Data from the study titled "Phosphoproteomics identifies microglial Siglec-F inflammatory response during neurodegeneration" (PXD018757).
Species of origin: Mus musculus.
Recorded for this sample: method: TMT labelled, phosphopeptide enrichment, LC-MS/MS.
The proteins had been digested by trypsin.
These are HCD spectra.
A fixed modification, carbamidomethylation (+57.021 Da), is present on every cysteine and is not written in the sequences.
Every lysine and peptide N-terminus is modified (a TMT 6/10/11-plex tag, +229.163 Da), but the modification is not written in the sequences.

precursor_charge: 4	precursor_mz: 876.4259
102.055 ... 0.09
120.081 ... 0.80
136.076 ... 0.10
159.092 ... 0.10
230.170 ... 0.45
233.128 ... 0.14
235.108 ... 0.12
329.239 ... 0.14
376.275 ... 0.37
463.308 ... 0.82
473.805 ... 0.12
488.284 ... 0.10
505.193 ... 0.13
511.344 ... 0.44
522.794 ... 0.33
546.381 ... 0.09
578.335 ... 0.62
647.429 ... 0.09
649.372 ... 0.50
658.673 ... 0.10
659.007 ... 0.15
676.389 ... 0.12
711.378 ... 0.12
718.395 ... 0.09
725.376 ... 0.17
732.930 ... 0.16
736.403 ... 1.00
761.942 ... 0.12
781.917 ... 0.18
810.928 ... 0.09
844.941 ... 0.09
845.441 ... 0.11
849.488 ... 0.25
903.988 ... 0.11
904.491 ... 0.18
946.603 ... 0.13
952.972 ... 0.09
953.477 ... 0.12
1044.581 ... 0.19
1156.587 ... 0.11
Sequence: VLS[Phospho]PLRS[Phospho]PPLLGS[Phospho]ESPYEDFLSADSK (55%); or VLS[Phospho]PLRS[Phospho]PPLLGSES[Phospho]PYEDFLSADSK (40%)
Same sequence; the site is what is uncertain.
Protein: Microtubule-associated protein 1B (Map1b, P14873); Measured neutral mass: 3501.674 Da
Marked peaks for the leading candidate: y5 (736.403); y2 (463.308); imm F (120.081); y3 (578.335); y4 (649.372); whole tag (230.170); b3-H3PO4 (511.344); y1 (376.275); b7-H3PO4^2 (522.794); y6 (849.488); b7-H3PO4 (1044.581); b11^2 (781.917); b10^2 (725.376); b11-H3PO4^2 (732.930); b1 (329.239); internal-PYED (505.193); b10-H3PO4^2 (676.389); b15-H3PO4^2 M+1 (953.477); b13-H3PO4^2 M+1 (845.441); imm Y (136.076); b6^2 (488.284); b13-H3PO4^2 (844.941); imm E (102.055); b15-H3PO4^2 (952.972); y5-H2O (718.395)